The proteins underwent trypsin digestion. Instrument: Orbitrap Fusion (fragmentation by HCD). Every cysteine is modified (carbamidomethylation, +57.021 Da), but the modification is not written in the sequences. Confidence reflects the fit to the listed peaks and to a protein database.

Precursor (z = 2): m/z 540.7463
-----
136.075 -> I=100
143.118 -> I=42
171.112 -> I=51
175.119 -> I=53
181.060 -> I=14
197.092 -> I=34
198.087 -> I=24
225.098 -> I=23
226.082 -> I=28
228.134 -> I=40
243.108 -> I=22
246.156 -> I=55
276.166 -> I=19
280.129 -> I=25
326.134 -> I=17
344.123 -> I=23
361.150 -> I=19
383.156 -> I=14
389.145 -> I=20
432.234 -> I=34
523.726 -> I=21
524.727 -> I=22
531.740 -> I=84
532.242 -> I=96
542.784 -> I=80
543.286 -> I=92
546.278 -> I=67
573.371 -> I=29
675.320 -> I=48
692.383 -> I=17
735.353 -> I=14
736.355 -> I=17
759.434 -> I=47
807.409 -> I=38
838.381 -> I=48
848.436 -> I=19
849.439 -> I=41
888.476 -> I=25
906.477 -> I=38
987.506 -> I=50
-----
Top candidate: QNYENWAR
Estimated probability: 99%
Runners-up: -
Formula: C47H65N15O15
Calculated mass: 1079.4785 Da
Precursor error: -0.4 ppm
Explained intensity: 44%
Bond coverage: 6 of 7
Stretches of unproven order: Q1-N2
Explained peaks:
136.08 immonium Y
532.24 prec-H2O^2 iso1
531.74 prec-H2O^2
546.28 y4
246.16 y2
175.12 y1
838.38 y6
675.32 y5
432.23 y3
226.08 b2-NH3
225.10 b2-H2O
243.11 b2
389.15 b3-NH3